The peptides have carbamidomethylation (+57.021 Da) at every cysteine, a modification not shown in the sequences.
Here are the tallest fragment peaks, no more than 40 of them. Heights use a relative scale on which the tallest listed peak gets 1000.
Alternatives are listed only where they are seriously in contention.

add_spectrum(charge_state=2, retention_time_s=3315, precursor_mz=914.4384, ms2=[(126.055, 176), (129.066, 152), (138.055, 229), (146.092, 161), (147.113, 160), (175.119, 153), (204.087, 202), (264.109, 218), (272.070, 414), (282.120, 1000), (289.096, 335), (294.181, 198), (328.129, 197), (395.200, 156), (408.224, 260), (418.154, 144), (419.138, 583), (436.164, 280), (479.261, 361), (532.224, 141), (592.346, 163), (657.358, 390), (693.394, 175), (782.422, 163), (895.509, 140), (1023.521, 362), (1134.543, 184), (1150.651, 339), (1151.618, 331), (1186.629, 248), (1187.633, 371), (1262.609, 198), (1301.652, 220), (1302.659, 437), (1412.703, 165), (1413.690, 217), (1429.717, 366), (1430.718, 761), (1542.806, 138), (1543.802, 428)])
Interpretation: QCFLQQSNETLANFK - 0.99
Modifications: only the fixed ones; Elemental formula: C79H122N22O26S; Theoretical neutral mass: 1826.8621 Da; Mass error: +0.1 ppm; Matched intensity: 32%; Bonds covered: 8 of 14; Organism: Ovis aries; Neutral mass: 1826.862 Da
Interpreted peaks:
  147.113 y1
  272.070 b2-NH3
  289.096 b2
  294.181 y2
  408.224 y3
  418.154 b3-H2O
  419.138 b3-NH3
  436.164 b3
  479.261 y4
  532.224 b4-NH3
  592.346 y5
  693.394 y6
  1134.543 y10-NH3
  1262.609 y11-NH3

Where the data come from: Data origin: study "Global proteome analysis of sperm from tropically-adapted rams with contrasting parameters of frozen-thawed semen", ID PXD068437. Organism of origin: Ovis aries. Digestion was done with trypsin. Acquisition instrument: Q Exactive Plus.